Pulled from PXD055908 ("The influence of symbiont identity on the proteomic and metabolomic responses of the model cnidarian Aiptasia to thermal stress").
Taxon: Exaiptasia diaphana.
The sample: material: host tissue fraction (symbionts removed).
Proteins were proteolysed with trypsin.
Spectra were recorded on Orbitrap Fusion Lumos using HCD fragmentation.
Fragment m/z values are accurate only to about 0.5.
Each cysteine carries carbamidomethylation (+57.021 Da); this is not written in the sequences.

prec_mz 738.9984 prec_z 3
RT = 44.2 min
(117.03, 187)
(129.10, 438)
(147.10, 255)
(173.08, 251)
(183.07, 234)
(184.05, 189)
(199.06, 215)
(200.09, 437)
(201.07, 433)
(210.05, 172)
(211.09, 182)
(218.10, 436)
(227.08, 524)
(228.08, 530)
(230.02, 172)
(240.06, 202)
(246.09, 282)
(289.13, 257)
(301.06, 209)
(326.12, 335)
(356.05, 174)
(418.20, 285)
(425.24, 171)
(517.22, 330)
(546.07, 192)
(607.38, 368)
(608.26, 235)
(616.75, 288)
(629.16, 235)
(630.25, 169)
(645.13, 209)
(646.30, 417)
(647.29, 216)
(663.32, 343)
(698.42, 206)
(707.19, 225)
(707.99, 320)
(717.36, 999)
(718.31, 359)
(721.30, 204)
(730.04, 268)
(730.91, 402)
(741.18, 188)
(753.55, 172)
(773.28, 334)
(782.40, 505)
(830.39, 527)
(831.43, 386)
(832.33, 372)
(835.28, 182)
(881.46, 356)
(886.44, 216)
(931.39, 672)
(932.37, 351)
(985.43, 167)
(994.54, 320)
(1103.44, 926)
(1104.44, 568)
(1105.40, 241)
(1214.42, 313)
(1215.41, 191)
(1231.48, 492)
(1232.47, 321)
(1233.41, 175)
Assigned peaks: 147.10 = y1 +K, 645.13 = y5, 773.28 = y6 +Q, 886.44 = y7 +I, 782.40 = y13^2+, 881.46 = y15^2+ +VV, 994.54 = y17^2+ +PE, 663.32 = y17^3+, 228.08 = b2 +IN, 129.10 = y1-18, 730.04 = y12-18^2+, 985.43 = y17-18^2+, 210.05 = b2-18, 211.09 = b2-17, 721.30 = b7-18, 200.09 = a2
Plausible peptides:
1) INPEVVSGCEDEIQNHCSK 99%
PTMs: only the fixed ones; Molecular formula: C89H143N27O35S2; Backbone bonds with an ion: 7 of 18; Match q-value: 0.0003; Taxon: Exaiptasia diaphana